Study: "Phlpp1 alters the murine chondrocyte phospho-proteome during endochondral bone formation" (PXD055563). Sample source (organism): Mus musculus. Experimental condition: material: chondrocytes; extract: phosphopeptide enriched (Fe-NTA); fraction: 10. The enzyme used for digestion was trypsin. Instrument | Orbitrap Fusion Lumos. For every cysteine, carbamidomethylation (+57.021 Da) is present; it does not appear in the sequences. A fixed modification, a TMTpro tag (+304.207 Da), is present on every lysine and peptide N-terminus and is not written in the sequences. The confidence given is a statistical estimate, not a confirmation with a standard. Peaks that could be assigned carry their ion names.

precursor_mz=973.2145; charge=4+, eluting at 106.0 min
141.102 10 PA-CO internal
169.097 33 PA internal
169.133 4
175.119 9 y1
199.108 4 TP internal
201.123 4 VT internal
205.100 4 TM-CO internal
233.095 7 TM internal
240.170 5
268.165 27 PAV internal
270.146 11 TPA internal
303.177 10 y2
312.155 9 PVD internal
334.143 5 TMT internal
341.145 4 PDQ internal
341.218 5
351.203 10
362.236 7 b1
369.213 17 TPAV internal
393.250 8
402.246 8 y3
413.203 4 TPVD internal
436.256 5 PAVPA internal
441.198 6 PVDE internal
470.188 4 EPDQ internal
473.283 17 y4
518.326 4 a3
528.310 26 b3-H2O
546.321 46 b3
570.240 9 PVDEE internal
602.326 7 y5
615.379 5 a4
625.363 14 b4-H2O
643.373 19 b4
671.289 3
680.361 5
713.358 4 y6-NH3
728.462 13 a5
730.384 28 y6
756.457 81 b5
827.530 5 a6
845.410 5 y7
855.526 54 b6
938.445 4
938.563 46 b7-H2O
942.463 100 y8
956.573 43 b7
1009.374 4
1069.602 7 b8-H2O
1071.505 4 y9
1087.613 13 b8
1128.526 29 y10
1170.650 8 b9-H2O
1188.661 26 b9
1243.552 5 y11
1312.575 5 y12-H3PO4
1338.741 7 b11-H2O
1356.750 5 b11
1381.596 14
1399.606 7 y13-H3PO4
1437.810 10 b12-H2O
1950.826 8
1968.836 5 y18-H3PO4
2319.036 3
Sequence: GPSPLVTMTPAVPAVTPVDEESS(+79.97)DGEPDQEAVQR (fairly confident) or GPSPLVTMTPAVPAVTPVDEES(+79.97)SDGEPDQEAVQR (doubtful)
Same sequence; the site is what is uncertain.
Chemical formula: C156[13C]7H263N40[15N]2O63PS
Calculated mass: 3888.8301 Da
Residues whose order the peaks leave open: P2-S3, P10-A11, V12-S23